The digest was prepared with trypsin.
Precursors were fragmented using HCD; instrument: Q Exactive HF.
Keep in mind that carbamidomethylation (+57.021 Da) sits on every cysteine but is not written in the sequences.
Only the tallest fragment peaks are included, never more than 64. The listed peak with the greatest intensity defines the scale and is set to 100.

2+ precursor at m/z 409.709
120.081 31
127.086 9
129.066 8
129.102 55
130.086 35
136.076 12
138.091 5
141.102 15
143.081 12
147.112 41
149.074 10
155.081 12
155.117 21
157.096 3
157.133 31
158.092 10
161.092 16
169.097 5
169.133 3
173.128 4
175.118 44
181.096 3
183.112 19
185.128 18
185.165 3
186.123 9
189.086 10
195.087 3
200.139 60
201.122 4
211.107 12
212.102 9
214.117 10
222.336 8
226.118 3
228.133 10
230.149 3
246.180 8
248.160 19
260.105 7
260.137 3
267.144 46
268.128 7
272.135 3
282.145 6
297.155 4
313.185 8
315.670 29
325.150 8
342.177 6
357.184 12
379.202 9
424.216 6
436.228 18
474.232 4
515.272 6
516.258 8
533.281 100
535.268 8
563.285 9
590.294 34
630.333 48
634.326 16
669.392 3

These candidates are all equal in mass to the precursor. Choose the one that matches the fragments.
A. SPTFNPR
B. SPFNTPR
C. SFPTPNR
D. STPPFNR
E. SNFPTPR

Answer: D (STPPFNR).

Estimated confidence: 0.90
Peak labels: 533.28 (y4), 630.33 (y5), 267.14 (y4++), 175.12 (y1), 120.08 (imm(F)), 315.67 (y5++), 436.23 (y3), 161.09 (a2), 189.09 (b2), 158.09 (y1-NH3), 516.26 (y4-NH3), 268.13 (b3-H2O), 515.27 (y4-H2O), 342.18 (PPF internal), 272.14 (y2-NH3)